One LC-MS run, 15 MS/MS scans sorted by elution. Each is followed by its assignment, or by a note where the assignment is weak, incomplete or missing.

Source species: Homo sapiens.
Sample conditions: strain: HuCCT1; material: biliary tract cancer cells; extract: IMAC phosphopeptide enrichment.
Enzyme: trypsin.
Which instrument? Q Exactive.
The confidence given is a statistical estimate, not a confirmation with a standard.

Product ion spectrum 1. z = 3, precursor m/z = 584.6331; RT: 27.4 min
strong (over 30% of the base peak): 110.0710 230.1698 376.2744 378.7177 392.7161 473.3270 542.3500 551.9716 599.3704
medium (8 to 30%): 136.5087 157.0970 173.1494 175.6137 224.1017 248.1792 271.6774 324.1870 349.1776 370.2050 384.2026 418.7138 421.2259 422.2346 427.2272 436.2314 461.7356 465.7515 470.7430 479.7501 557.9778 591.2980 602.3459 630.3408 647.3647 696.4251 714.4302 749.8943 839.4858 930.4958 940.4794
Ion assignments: y1+ (376.2744); y2+ (473.3270); y5+ (714.4302); b4+ (647.3647); b4++ (324.1870); b5++ (392.7161); b6++ (436.2314); y3-H2O+ (542.3500); y3-H2O++ (271.6774); y4-H2O+ (599.3704); y5-H2O+ (696.4251); b4-NH3+ (630.3408); b5-NH3++ (384.2026); b6-H2O++ (427.2272); b7-H3PO4+ (940.4794); b7-H3PO4++ (470.7430); b10-H3PO4++ (591.2980); precursor-H3PO4+++ (551.9716); Imm-H (110.0710); tag ion (230.1698)
Call: (+229.16)-RSSSHSS(+79.97)PGSPK(+229.16) 55%; or (+229.16)-RSSSHSSPGS(+79.97)PK(+229.16) 35%; or (+229.16)-RSSSHS(+79.97)SPGSPK(+229.16) 10%
From protein: Zinc finger CCHC domain-containing protein 8 (ZCCHC8, Q6NZY4)
Protein positions: 418-429
Precursor neutral mass: 1750.877 Da

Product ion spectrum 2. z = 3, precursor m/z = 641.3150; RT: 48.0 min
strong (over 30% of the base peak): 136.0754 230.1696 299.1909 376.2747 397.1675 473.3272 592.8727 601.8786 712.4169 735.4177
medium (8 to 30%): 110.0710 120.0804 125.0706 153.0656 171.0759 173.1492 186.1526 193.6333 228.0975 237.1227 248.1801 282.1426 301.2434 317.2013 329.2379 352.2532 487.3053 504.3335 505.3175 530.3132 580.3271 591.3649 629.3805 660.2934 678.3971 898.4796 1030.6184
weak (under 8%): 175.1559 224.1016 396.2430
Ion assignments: y1+ (376.2747); y2+ (504.3335); y3+ (591.3649); y4+ (678.3971); y5+ (735.4177); y6+ (898.4796); b1+ (397.1675); y2-NH3+ (487.3053); b2-H3PO4+ (396.2430); b4-H3PO4+ (580.3271); b4-H2O+ (660.2934); PPS internal (282.1426); Imm-Y (136.0754); tag ion (230.1696)
Call: (+229.16)-S(+79.97)PPSTGSTYGSSQK(+229.16) 90%; or (+229.16)-SPPS(+79.97)TGSTYGSSQK(+229.16) 5%
Calculated mass: 1920.9236 Da
Error: -0.2 ppm
Explained intensity: 51%
From protein: Thyroid hormone receptor-associated protein 3 (THRAP3, Q9Y2W1)
Protein positions: 320-333
Precursor neutral mass: 1920.923 Da

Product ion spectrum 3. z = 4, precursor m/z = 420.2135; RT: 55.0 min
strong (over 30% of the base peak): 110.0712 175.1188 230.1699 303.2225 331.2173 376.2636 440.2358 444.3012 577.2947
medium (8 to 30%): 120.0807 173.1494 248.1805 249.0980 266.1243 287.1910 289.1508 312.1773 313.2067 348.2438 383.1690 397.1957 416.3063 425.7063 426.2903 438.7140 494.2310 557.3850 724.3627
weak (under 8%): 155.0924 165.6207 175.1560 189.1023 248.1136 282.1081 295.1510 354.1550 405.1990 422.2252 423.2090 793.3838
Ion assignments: y1+ (175.1188); y2+ (312.1773); y3+ (440.2358); y4+ (577.2947); y4++ (289.1508); y5+ (724.3627); b1+ (331.2173); b2+ (444.3012); b3+ (557.3850); y2-NH3+ (295.1510); y3-H2O+ (422.2252); y3-NH3+ (423.2090); y6-H3PO4+ (793.3838); y6-H3PO4++ (397.1957); b2-H2O+ (426.2903); a1+ (303.2225); a2+ (416.3063); HQ internal (266.1243); Imm-H (110.0712); Imm-F (120.0807); tag ion (230.1699)
Call: (+229.16)-TILETS(+79.97)FHQHR 98%
Calculated mass: 1676.8239 Da
Error: +0.6 ppm
Explained intensity: 74%
From protein: Cytospin-B (SPECC1, Q5M775)
Protein positions: 420-430
Precursor neutral mass: 1676.825 Da

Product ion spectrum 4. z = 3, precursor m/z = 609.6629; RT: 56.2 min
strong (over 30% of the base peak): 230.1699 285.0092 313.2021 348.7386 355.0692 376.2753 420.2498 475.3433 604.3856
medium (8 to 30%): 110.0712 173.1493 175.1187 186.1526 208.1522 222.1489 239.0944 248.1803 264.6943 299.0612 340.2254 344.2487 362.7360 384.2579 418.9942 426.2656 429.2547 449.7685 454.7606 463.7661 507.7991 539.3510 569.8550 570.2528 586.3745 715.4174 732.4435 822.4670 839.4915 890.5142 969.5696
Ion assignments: y1+ (376.2753); y2+ (475.3433); y3+ (604.3856); y4+ (732.4435); y6+ (890.5142); b2++ (222.1489); y3-H2O+ (586.3745); y4-NH3+ (715.4174); b2-NH3+ (426.2656); b3-NH3+ (539.3510); b4-H3PO4++ (313.2021); b5-H3PO4++ (362.7360); b6-H3PO4+ (839.4915); b6-H3PO4++ (420.2498); b7-H3PO4++ (463.7661); tag ion (230.1699)
Call: (+229.16)-RGLS(+79.97)VDSAQEVK(+229.16) 99%
Calculated mass: 1825.9705 Da
Error: -2.0 ppm
Explained intensity: 56%
From protein: Transformation/transcription domain-associated protein (TRRAP, Q9Y4A5)
Protein positions: 2048-2059
Precursor neutral mass: 1825.967 Da

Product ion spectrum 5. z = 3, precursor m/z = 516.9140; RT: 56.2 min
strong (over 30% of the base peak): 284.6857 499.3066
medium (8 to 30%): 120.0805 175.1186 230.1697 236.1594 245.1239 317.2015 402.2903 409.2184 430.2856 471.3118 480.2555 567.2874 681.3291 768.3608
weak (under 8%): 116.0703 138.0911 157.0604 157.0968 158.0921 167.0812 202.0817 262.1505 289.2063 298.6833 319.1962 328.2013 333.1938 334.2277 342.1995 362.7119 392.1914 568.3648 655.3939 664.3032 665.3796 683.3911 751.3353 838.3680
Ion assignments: y1+ (175.1186); y2+ (262.1505); y3+ (409.2184); y4+ (480.2555); y5+ (567.2874); y6+ (681.3291); y7+ (768.3608); b1+ (317.2015); b2+ (430.2856); y1-NH3+ (158.0921); y2-NH3+ (245.1239); y3-NH3+ (392.1914); y6-NH3+ (664.3032); y7-NH3+ (751.3353); y8-NH3+ (838.3680); b3-H3PO4+ (499.3066); b5-H3PO4+ (683.3911); a1+ (289.2063); a2+ (402.2903); SN internal (202.0817); Imm-F (120.0805); tag ion (230.1697)
Call: (+229.16)-SLS(+79.97)PSSNSAFSR 99%
Calculated mass: 1547.7184 Da
Error: +1.1 ppm
Explained intensity: 56%
From protein: Junctional cadherin 5-associated protein (JCAD, Q9P266)
Protein positions: 755-766
Precursor neutral mass: 1547.720 Da

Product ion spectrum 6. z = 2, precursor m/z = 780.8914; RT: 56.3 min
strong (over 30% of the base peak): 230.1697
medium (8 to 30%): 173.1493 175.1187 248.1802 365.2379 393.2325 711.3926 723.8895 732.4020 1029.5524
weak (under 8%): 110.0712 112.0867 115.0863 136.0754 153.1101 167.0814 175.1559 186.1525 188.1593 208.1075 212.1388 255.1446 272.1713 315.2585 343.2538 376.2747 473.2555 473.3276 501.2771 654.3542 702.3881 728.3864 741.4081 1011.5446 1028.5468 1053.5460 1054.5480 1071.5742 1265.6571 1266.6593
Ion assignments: y1+ (175.1187); y2+ (272.1713); b1+ (393.2325); y2-NH3+ (255.1446); a1+ (365.2379); Imm-R-NH3 (112.0867); Imm-Y (136.0754); tag ion (230.1697)
Call: (+229.16)-YPEGYRT(+79.97)LPR 65%; or (+229.16)-YPEGY(+79.97)RTLPR 25%
From protein: Pleckstrin homology domain-containing family A member 5 (PLEKHA5, Q9HAU0)
Protein positions: 454-463
Precursor neutral mass: 1559.768 Da

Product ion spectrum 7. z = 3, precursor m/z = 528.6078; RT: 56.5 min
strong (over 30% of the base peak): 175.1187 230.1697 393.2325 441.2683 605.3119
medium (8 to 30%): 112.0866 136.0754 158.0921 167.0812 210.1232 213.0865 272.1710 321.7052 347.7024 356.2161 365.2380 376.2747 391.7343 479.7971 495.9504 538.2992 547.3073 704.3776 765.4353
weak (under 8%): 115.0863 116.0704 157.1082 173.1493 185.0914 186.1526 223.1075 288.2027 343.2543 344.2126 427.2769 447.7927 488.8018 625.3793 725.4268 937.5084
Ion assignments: y1+ (175.1187); y5++ (321.7052); b1+ (393.2325); b3+ (605.3119); b4+ (704.3776); y1-H2O+ (157.1082); y1-NH3+ (158.0921); y3-NH3+ (427.2769); y5-NH3+ (625.3793); y6-H3PO4++ (356.2161); y7-H3PO4++ (391.7343); y8-H3PO4++ (441.2683); y10-H3PO4++ (547.3073); a1+ (365.2380); precursor-H3PO4+++ (495.9504); PD-CO internal (185.0914); PD internal (213.0865); Imm-R-NH3 (112.0866); Imm-Y (136.0754); tag ion (230.1697)
Call: (+229.16)-YPDVAS(+79.97)PTLRR 99%
Calculated mass: 1582.8071 Da
Error: -3.5 ppm
Explained intensity: 75%
From protein: Neuron navigator 2 (NAV2, Q8IVL1)
Protein positions: 1314-1324
Precursor neutral mass: 1582.802 Da

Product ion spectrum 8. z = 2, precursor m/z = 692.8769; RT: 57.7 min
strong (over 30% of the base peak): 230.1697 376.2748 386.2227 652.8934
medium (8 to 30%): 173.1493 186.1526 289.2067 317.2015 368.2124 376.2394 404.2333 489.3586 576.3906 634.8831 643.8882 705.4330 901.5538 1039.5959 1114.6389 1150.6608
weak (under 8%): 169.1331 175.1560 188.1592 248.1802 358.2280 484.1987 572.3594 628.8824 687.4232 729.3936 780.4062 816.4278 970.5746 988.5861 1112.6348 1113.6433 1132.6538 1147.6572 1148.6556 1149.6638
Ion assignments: y1+ (376.2748); y2+ (489.3586); y3+ (576.3906); y4+ (705.4330); y6+ (901.5538); b1+ (317.2015); b2+ (484.1987); y4-H2O+ (687.4232); y7-H3PO4+ (970.5746); b2-H3PO4+ (386.2227); a1+ (289.2067); precursor-H3PO4++ (643.8882); tag ion (230.1697)
Call: (+229.16)-SS(+79.97)PVESLK(+229.16) 99%
Calculated mass: 1383.7416 Da
Error: -1.7 ppm
Explained intensity: 58%
From protein: Eukaryotic translation initiation factor 4E transporter (EIF4ENIF1, Q9NRA8)
Protein positions: 77-84
Precursor neutral mass: 1383.739 Da

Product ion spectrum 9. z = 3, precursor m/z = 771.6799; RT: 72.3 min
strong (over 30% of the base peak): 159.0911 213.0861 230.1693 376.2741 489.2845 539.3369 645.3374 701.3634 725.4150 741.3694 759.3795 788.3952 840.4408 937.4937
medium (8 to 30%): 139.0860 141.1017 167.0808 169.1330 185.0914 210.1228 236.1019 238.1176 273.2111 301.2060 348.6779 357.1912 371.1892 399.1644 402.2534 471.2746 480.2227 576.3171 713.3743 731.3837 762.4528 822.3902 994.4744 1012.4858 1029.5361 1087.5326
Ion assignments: y1+ (376.2741); y2+ (539.3369); y3+ (725.4150); y4+ (840.4408); y5+ (937.4937); b1+ (301.2060); b2+ (402.2534); b3+ (489.2845); b4+ (576.3171); b3-H2O+ (471.2746); b5-H3PO4+ (645.3374); b6-H3PO4+ (759.3795); a1+ (273.2111); PS-H2O internal (167.0808); PS internal (185.0914); PD internal (213.0861); PDW internal (399.1644); Imm-W (159.0911); tag ion (230.1693)
Call: (+229.16)-ATSSS(+79.97)NPSS(+79.97)PAPDWYK(+229.16) 75%; or (+229.16)-ATSSS(+79.97)NPS(+79.97)SPAPDWYK(+229.16) 15%
From protein: Transcriptional regulator ATRX (ATRX, P46100)
Protein positions: 1988-2003
Precursor neutral mass: 2312.018 Da

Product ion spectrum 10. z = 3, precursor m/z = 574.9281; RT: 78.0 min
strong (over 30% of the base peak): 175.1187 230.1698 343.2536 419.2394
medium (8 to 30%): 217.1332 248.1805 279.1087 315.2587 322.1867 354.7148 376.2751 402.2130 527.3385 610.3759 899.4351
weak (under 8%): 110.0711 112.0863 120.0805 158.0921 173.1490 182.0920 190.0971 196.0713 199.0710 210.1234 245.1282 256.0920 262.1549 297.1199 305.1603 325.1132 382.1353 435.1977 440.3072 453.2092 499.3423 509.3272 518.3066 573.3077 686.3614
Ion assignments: y1+ (175.1187); y2+ (322.1867); y3+ (419.2394); y3++ (210.1234); y4+ (518.3066); b1+ (343.2536); b2+ (440.3072); b3+ (527.3385); y1-NH3+ (158.0921); y2-NH3+ (305.1603); y3-NH3+ (402.2130); y6-H2O+ (686.3614); b3-H2O+ (509.3272); b4-H2O+ (610.3759); a1+ (315.2587); a3+ (499.3423); PF-CO internal (217.1332); PF internal (245.1282); Imm-R-NH3 (112.0863); Imm-F (120.0805); tag ion (230.1698)
Call: (+229.16)-LPSTS(+79.97)GS(+79.97)EGVPFR 40%; or (+229.16)-LPST(+79.97)SGS(+79.97)EGVPFR 30%; or (+229.16)-LPST(+79.97)S(+79.97)GSEGVPFR 25%
From protein: Ephrin type-A receptor 2 (EPHA2, P29317)
Protein positions: 895-907
Precursor neutral mass: 1721.762 Da

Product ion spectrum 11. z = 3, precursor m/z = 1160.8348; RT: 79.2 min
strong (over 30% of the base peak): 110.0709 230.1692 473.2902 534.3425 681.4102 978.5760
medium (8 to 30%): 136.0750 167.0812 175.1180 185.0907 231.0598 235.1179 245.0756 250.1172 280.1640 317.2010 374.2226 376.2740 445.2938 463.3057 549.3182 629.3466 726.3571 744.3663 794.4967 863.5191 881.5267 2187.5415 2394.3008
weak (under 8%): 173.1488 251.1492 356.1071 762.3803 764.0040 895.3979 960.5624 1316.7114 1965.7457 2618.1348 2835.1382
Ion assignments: y1+ (376.2740); y2+ (463.3057); y3+ (534.3425); y4+ (681.4102); y5+ (794.4967); y6+ (881.5267); y7+ (978.5760); b1+ (317.2010); b2+ (374.2226); b3+ (473.2902); b6+ (762.3803); y6-H2O+ (863.5191); y7-H2O+ (960.5624); y8-H2O++ (549.3182); b5-H2O+ (629.3466); b6-H2O+ (744.3663); a3+ (445.2938); PS-H2O internal (167.0812); PS internal (185.0907); DD internal (231.0598); HP internal (235.1179); ED internal (245.0756); LH internal (251.1492); Imm-H (110.0709); Imm-Y (136.0750); tag ion (230.1692)
Call: (+229.16)-SGVSSDNEDDDDEEDGNY(+79.97)LHPSLFASK(+229.16) 50%; or (+229.16)-SGVSS(+79.97)DNEDDDDEEDGNYLHPSLFASK(+229.16) 25%; or (+229.16)-SGVS(+79.97)SDNEDDDDEEDGNYLHPSLFASK(+229.16) 15%
From protein: Splicing factor, suppressor of white-apricot homolog (SFSWAP, Q12872)
Protein positions: 279-305
Precursor neutral mass: 3479.483 Da

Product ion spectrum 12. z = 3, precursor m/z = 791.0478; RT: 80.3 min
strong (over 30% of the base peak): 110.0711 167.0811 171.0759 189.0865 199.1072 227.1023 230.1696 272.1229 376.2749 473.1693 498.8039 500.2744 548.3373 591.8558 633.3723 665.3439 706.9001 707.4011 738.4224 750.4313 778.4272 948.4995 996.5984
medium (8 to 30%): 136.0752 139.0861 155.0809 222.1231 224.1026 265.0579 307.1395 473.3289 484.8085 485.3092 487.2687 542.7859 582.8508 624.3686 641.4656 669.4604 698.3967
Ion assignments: b4+ (669.4604); b7+ (996.5984); b7++ (498.8039); b8++ (548.3373); b9++ (591.8558); b11++ (706.9001); y2-H3PO4+ (189.0865); b9-H2O++ (582.8508); b10-H2O++ (633.3723); a4+ (641.4656); PEMD internal (473.1693); tag ion (230.1696); b11++ isotope (707.4011)
Call: (+229.16)-RLAVPTEVSTEVPEMDTS(+79.97)T 60%; or (+229.16)-RLAVPTEVSTEVPEMDT(+79.97)ST 20%
From protein: Zinc finger protein 593 (ZNF593, O00488)
Protein positions: 116-134
Precursor neutral mass: 2370.122 Da

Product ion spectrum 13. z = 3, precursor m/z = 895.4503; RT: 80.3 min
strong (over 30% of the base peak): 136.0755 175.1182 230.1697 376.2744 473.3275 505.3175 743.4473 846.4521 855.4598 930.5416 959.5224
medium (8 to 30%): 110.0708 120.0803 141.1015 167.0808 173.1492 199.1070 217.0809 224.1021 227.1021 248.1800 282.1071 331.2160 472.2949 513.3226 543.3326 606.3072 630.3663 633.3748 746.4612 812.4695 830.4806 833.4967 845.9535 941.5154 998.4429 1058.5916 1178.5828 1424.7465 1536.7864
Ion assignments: y1+ (376.2744); y2+ (505.3175); y3+ (633.3748); y4+ (746.4612); y5+ (833.4967); y6+ (930.5416); b2+ (472.2949); b3+ (543.3326); b4+ (630.3663); b5+ (743.4473); b6+ (830.4806); b7+ (959.5224); b8+ (1058.5916); b6-H2O+ (812.4695); b7-H2O+ (941.5154); tag ion (230.1697)
Call: (+229.16)-IEASLSEVS(+79.97)EAGASNPSLQEK(+229.16) 50%; or (+229.16)-IEASLSEVSEAGAS(+79.97)NPSLQEK(+229.16) 50%
From protein: Microtubule-actin cross-linking factor 1, isoforms 6/7 (MACF1, O94854)
Protein positions: 148-168
Precursor neutral mass: 2683.329 Da

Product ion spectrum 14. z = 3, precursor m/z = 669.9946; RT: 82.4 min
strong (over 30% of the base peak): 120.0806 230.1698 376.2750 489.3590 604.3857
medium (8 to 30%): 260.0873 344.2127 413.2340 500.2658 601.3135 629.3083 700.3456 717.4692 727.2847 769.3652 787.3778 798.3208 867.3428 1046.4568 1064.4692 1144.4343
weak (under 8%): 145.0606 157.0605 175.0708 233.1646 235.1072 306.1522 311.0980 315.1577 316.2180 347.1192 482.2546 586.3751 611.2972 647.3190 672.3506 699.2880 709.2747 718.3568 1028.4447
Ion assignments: y1+ (376.2750); y2+ (489.3590); y3+ (604.3857); y4+ (717.4692); b1+ (344.2127); b4+ (727.2847); b5+ (798.3208); b9+ (1144.4343); y3-H2O+ (586.3751); b2-H3PO4+ (413.2340); b3-H3PO4+ (500.2658); b4-H3PO4+ (629.3083); b4-H2O+ (709.2747); b5-H3PO4+ (700.3456); b6-H3PO4+ (787.3778); b6-H2O+ (867.3428); b9-H3PO4+ (1046.4568); a1+ (316.2180); a4+ (699.2880); SG internal (145.0606); SS-H2O internal (157.0605); SS internal (175.0708); SGD internal (260.0873); SSGD internal (347.1192); Imm-F (120.0806); tag ion (230.1698)
Call: (+229.16)-NS(+79.97)SEASSGDFLDLK(+229.16) 95%
Calculated mass: 2006.9604 Da
Error: +0.8 ppm
Explained intensity: 88%
From protein: Jupiter microtubule associated homolog 1 (JPT1, Q9UK76)
Protein positions: 86-99
Precursor neutral mass: 2006.962 Da

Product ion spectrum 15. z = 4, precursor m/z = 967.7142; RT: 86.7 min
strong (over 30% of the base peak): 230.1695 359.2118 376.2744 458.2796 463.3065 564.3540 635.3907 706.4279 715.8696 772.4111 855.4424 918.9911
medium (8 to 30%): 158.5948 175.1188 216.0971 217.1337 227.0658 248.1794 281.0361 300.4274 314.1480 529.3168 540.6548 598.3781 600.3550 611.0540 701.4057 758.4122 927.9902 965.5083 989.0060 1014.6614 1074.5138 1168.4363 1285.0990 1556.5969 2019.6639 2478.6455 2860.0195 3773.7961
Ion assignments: y1+ (376.2744); y2+ (463.3065); y3+ (564.3540); y4+ (635.3907); y5+ (706.4279); b1+ (359.2118); b2+ (458.2796); b3+ (529.3168); b4+ (600.3550); b5+ (701.4057); b8+ (1074.5138); b11++ (715.8696); b12++ (772.4111); b14-H3PO4++ (855.4424); SQ internal (216.0971); tag ion (230.1695)
Call: (+229.16)-EVAATEEDVTRLPS(+79.97)PTS(+79.97)PFSSLSQDQAATSK(+229.16) 45%; or (+229.16)-EVAATEEDVTRLPS(+79.97)PTSPFSSLS(+79.97)QDQAATSK(+229.16) 10%; or (+229.16)-EVAATEEDVTRLPS(+79.97)PTSPFSS(+79.97)LSQDQAATSK(+229.16) 10%; or (+229.16)-EVAATEEDVTRLPS(+79.97)PTSPFS(+79.97)SLSQDQAATSK(+229.16) 10%
Precursor neutral mass: 3866.828 Da